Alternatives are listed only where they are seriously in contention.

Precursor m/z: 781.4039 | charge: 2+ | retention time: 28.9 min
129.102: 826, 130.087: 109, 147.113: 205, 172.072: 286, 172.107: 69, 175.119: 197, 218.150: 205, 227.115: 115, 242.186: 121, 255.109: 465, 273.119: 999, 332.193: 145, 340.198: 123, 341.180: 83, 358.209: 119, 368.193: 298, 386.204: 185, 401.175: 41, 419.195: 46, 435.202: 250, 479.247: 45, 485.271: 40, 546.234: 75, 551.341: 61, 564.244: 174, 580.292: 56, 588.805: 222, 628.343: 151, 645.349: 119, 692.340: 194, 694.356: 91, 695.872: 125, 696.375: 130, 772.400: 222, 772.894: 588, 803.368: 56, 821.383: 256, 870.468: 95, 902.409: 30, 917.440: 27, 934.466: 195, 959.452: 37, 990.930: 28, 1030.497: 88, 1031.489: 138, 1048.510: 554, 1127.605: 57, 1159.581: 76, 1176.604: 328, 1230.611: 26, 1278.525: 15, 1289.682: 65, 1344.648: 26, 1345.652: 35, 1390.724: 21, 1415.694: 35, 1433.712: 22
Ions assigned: 147.113 = y(1)+, 218.150 = y(2)+, 332.193 = y(3)+, 435.202 = y(4)+, 564.244 = y(5)+, 692.340 = y(6)+, 821.383 = y(7)+, 934.466 = y(8)+, 1048.510 = y(9)+, 1176.604 = y(10)+, 588.805 = y(10)++, 1289.682 = y(11)+, 645.349 = y(11)++, 1390.724 = y(12)+, 695.872 = y(12)++, 172.072 = b(2)+, 273.119 = b(3)+, 386.204 = b(4)+, 628.343 = b(6)+, 870.468 = b(8)+, 1127.605 = b(10)+, 1230.611 = b(11)+, 1344.648 = b(12)+, 1415.694 = b(13)+, 129.102 = y(1)-H2O+, 130.087 = y(1)-NH3+, 546.234 = y(5)-H2O+, 803.368 = y(7)-H2O+, 917.440 = y(8)-NH3+, 1030.497 = y(9)-H2O+, 1031.489 = y(9)-NH3+, 1159.581 = y(10)-NH3+, 580.292 = y(10)-NH3++, 255.109 = b(3)-H2O+, 368.193 = b(4)-H2O+, 358.209 = a(4)+, 772.400 = precursor-H2O++, 772.894 = precursor-NH3++, 242.186 = internal LK, 485.271 = internal KNIE, 696.375 = y(12)++ iso1, 1345.652 = b(12)+ iso1
Sequences that fit:
1. GNTLKNIEKECNAK - near certain, 99%
Calculated mass: 1560.7930 Da
Matched intensity: 89%
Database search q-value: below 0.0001
From protein: Splicing factor 1 (Sf1, Q64213)
Taxon: Mus musculus
Measured neutral mass: 1560.793 Da

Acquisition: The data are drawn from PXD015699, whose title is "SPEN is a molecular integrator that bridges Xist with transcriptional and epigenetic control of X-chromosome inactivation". The sample was sourced from Mus musculus. Protein cleavage by trypsin. The peptide ions were fragmented by HCD; the mass spectrometer was Q Exactive HF-X.